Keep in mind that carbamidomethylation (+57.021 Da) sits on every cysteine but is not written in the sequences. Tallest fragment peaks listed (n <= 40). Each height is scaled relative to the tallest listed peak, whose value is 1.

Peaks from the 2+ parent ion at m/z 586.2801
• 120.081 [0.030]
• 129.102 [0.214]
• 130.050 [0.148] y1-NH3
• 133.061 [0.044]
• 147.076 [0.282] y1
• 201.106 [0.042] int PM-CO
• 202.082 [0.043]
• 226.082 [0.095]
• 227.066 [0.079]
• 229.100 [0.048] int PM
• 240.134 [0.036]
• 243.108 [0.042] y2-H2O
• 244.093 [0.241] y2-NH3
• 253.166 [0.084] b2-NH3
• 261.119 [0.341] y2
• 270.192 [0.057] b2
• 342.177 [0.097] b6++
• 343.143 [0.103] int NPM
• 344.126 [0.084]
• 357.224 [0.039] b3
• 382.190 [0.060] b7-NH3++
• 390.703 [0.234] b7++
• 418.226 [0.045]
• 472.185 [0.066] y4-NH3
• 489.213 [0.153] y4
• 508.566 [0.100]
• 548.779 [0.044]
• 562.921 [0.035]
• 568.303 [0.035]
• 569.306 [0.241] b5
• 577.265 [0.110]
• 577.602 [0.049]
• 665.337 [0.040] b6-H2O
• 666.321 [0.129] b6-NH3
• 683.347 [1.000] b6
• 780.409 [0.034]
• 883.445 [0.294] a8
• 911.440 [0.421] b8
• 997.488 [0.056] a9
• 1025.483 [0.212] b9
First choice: LRSPDNPMNQ, 0.99
Modifications: none; Error: +0.4 ppm; Explained intensity: 80%; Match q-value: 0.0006; Organism: Homo sapiens; Specificity: one end was not made by the enzyme

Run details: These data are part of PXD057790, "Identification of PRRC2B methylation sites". Material from Homo sapiens was analysed. The study asks whether arginines in the RG-rich regions of the human RNA-binding protein PRRC2B are methylated. HA-tagged PRRC2B was immunoprecipitated from transfected HEK 293T cells, digested with chymotrypsin and analysed by LC-MS/MS to map methylated arginines. Experimental condition: strain: HEK 293T; extract: chymotrypsin digest. Digestion of the proteins employed chymotrypsin. The peptide ions were fragmented by HCD; the mass spectrometer was Q Exactive.